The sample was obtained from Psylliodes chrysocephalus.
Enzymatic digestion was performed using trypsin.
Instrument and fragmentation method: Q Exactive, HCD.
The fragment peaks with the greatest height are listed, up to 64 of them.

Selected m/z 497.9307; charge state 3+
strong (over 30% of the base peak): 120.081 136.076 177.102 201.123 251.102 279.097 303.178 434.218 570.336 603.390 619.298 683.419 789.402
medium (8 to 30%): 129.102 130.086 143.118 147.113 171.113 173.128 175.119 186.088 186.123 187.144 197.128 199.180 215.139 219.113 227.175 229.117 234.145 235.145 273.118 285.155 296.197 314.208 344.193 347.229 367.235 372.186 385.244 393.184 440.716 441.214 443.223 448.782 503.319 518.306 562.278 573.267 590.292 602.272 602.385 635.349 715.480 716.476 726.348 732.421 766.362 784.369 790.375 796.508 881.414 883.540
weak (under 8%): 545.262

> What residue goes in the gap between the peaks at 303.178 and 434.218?
The spacing of 131.040 matches methionine (M), whose residue mass is 131.040.

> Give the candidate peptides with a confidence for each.
ASNVAFIGIGQMGAR - high, 99%

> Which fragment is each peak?
120.081 F immonium, 175.119 y1, 273.118 b3, 285.155 int(NVA), 303.178 y3, 344.193 a4, 372.186 b4, 434.218 y4, 443.223 b5, 562.278 y5, 573.267 b6-NH3, 590.292 b6, 602.272 y6-NH3, 619.298 y6, 789.402 y8

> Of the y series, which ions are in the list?
y1, y3, y4, y5, y6 and y8.

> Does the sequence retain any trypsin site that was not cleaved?
Missed cleavages: none.